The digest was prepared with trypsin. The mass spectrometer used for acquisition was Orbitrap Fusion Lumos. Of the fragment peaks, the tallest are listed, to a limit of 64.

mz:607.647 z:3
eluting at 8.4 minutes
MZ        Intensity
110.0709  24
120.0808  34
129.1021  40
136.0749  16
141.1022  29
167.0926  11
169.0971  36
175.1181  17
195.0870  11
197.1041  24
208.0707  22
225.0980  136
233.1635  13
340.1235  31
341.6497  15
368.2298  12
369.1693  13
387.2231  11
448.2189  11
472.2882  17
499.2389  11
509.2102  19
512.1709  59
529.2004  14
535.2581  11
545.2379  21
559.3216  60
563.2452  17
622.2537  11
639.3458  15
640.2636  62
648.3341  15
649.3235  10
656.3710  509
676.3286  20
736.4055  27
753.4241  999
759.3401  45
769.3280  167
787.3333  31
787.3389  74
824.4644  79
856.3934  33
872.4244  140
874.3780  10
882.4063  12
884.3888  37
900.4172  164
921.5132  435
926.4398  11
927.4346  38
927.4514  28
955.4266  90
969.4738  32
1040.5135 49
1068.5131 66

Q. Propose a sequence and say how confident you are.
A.
1) SHDGDKFIPAPPSSPLR (0.99)

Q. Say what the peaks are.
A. 753.4241 (y7), 656.3710 (y6), 921.5132 (y9), 769.3280 (b7-H2O), 900.4172 (b8), 872.4244 (a8), 225.0980 (b2), 824.4644 (y8), 787.3389 (b7), 1068.5131 (b10), 640.2636 (b6), 559.3216 (y5), 512.1709 (b5), 1040.5135 (a10), 759.3401 (a7), 169.0971 (internal PA), 120.0808 (Imm-F), 340.1235 (b3), 141.1022 (internal PA-CO), 736.4055 (y7-NH3), 197.1041 (a2), 110.0709 (Imm-H), 175.1181 (y1), 472.2882 (y4), 639.3458 (y6-NH3), 368.2298 (y3-NH3), 882.4063 (b8-H2O), 448.2189 (internal GDKF), 499.2389 (b9++), 622.2537 (b6-H2O)